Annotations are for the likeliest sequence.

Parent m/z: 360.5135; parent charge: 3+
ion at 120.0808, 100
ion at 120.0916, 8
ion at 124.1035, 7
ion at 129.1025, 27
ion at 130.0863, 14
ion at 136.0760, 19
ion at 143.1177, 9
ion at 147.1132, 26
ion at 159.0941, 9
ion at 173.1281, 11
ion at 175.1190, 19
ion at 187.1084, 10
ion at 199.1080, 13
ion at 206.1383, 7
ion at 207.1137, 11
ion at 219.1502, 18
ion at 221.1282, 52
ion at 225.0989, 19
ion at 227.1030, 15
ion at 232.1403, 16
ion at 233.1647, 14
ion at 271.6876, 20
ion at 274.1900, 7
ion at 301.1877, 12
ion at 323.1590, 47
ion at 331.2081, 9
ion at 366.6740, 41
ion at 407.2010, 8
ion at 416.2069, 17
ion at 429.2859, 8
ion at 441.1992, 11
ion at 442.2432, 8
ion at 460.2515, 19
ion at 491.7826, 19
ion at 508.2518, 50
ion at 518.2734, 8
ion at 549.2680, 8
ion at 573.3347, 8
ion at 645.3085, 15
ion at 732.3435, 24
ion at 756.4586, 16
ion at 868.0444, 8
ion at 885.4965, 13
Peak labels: 175.1190 y1 +R, 232.1403 y2 +G, 508.2518 y4 +FE, 645.3085 y5 +H, 323.1590 y5 2+, 732.3435 y6 +S, 366.6740 y6 2+, 416.2069 y7 2+ +V, 407.2010 y7-H2O 2+, 221.1282 a2, 187.1084 int. VS, 225.0989 int. SH, 120.0808 imm F
Interpretation: TFVSHFEGR
P(correct): 0.99
Modified residues: none | Calculated monoisotopic mass: 1078.5196 Da | Bonds covered: 6 of 8 | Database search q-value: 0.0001 | Protein match: N-acetylglucosamine-1-phosphodiester alpha-N-acetylglucosaminidase (Nagpa, Q8BJ48) | Location: 81-89 | Precursor neutral mass: 1078.519 Da

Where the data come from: Organism(s): Mus musculus. Cleavage enzyme: trypsin. Instrument: Orbitrap Exploris 480 (fragmentation by HCD).